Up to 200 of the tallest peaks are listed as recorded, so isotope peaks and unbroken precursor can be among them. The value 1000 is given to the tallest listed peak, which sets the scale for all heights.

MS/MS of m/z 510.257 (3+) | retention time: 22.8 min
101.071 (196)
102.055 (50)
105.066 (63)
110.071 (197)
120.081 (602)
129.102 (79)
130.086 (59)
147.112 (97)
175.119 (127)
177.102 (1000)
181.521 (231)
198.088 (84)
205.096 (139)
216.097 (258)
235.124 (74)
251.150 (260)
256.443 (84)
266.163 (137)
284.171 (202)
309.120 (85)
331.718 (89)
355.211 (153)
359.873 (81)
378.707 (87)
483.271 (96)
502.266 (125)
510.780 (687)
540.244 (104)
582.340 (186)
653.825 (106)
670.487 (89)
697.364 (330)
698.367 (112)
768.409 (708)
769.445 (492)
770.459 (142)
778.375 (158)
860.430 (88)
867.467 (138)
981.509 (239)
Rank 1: GFQSQNVADVQAHK
Estimated probability: 99%
Competing matches: -
Calculated mass: 1527.7430 Da | Matched intensity: 62% | Source protein: NOL1/NOP2/sun family protein (TGME49_288530, S8EZR0) | Position in protein: 33-46 | Protein's organism: Toxoplasma gondii
Peaks accounted for: imm(Q) 101.07; imm(H) 110.07; imm(F) 120.08; y1-H2O+ 129.10; y1-NH3+ 130.09; y1+ 147.11; a2+ 177.10; int(QS-H2O) 198.09; b2+ 205.10; int(QS) 216.10; y2-H2O+ 266.16; y2+ 284.17; y3+ 355.21; y4+ 483.27; y5+ 582.34; y12-H2O++ 653.83; y6+ 697.36; y6+ M+1 698.37; y7+ 768.41; y8+ 867.47; y9+ 981.51

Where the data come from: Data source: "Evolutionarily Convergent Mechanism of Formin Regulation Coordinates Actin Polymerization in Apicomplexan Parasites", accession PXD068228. Taxonomy: Toxoplasma gondii ME49. The study asks how formin 1 (FRM1) in Toxoplasma gondii is positioned at the parasite apex and regulated during the switch from intracellular replication to motility. Proteins bound to beads, likely co-purifying with FRM1, were identified by mass spectrometry; this revealed a complex with a protein methyltransferase. The sample: strain: ME49; extract: in-gel tryptic digest. The peptides come from proteins digested with trypsin. Acquisition instrument: Orbitrap Eclipse.